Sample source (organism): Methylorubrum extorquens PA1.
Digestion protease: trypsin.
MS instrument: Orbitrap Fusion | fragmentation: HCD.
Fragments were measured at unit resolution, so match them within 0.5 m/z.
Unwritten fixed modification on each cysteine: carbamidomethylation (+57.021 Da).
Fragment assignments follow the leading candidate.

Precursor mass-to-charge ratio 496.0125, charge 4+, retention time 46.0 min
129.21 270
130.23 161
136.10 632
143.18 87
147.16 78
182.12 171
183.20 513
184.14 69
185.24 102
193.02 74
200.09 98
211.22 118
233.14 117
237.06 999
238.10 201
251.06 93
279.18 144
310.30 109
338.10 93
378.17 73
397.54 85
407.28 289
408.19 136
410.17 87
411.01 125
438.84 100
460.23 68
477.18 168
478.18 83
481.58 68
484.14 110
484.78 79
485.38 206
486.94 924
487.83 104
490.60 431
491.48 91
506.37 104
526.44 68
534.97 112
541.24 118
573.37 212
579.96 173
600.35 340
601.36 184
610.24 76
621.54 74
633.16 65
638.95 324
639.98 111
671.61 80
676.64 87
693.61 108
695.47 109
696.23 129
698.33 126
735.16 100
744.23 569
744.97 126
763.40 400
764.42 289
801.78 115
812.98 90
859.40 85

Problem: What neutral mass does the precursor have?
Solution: Using (m/z − 1.00728) × 4, the mass is 1980.021 Da.

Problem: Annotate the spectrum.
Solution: y1 +K at 147.16 | y3 +PY at 407.28 | y4 +V at 506.37 | y8^2+ at 460.23 | y11^2+ +TQK at 638.95 | y12^2+ +L at 695.47 | y13^2+ +P at 744.23 | y14^2+ +D at 801.78 | b4-H2O at 477.18 | a2 at 237.06 | y2 or y5^2+ at 310.30 | immonium Y at 136.10

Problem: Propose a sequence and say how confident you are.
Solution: TYDDPLTQKDKGLVPYK
Chance of being right: 0.99

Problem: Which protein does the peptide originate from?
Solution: Chaperone protein DnaK (dnaK, A9W6R7), residues 76 to 92.

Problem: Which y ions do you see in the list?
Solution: y1, y3, y4, y8, y11, y12, y13 and y14.

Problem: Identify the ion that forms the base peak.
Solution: The ion a2 accounts for m/z 237.06: the first 2 residues (TY), charge 1+, minus CO.